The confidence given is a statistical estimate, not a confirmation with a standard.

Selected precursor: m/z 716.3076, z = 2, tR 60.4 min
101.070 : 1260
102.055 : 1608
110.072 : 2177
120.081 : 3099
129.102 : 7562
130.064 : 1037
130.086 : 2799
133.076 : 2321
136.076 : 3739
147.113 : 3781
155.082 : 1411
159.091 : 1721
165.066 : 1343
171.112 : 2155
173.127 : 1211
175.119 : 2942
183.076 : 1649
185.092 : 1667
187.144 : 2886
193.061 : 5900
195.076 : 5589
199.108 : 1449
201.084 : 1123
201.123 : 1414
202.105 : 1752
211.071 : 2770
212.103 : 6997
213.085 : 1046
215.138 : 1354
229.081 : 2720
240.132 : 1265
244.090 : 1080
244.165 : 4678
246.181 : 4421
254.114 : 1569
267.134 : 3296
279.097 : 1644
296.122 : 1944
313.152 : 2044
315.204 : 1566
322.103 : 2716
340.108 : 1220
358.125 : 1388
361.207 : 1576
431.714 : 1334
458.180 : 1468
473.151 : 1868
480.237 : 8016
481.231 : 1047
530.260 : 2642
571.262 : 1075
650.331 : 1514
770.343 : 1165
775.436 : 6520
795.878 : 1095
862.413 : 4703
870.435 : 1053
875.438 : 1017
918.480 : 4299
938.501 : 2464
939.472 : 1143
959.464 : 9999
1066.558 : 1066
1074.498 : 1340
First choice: [Acetyl]-EGEDPPDGFMAPK (leaning)
Ions assigned: {"147.113": "y1", "244.165": "y2", "315.204": "y3", "650.331": "y6", "862.413": "y8", "431.714": "y8^2+", "959.464": "y9", "480.237": "y9^2+", "1074.498": "y10", "229.081": "b2", "358.125": "b3", "473.151": "b4", "129.102": "y1-18", "130.086": "y1-17", "211.071": "b2-18", "201.084": "a2", "102.055": "Imm-E", "120.081": "Imm-F"}

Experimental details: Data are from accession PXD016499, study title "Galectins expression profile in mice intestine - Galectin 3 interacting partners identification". The sample is from Mus musculus. Protease for the digest: trypsin. Fragmentation by HCD.